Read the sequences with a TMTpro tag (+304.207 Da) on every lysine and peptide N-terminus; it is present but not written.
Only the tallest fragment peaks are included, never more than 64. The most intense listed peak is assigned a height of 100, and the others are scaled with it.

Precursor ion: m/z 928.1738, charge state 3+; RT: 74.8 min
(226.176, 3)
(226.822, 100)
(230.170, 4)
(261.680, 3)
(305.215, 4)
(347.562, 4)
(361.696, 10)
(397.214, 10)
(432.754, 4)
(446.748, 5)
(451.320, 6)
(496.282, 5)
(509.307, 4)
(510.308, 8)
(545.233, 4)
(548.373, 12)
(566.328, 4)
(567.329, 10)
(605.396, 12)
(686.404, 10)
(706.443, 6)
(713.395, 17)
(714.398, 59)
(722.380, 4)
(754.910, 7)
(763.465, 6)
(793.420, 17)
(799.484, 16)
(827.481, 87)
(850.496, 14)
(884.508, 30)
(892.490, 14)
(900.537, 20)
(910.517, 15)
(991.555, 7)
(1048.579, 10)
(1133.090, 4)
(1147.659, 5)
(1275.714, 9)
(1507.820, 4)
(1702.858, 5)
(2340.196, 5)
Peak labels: y1 +K = 451.320 | y2 +P = 548.373 | y3 +G = 605.396 | y4 +T = 706.443 | y5 +G = 763.465 | y6 +S = 850.496 | y13 = 1507.820 | b4 = 722.380 | b5 +A = 793.420 | b6 +V = 892.490 | b7 +V = 991.555 | b8 +G = 1048.579 | b9 +V = 1147.659 | b10 +Q = 1275.714 | internal-PFGGEG = 545.233 | whole tag = 305.215
Rank 1: NM[Oxidation]VGAVVGVQPFGGEGLSGTGPK (0.99)
Calculated mass: 2781.4980 Da
Error: +0.5 ppm
Bonds covered: 13 of 22
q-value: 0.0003
Order not shown by the fragments: N1-G4, P11-L17

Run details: The proteins were cleaved with trypsin. Measured on Orbitrap Fusion Lumos.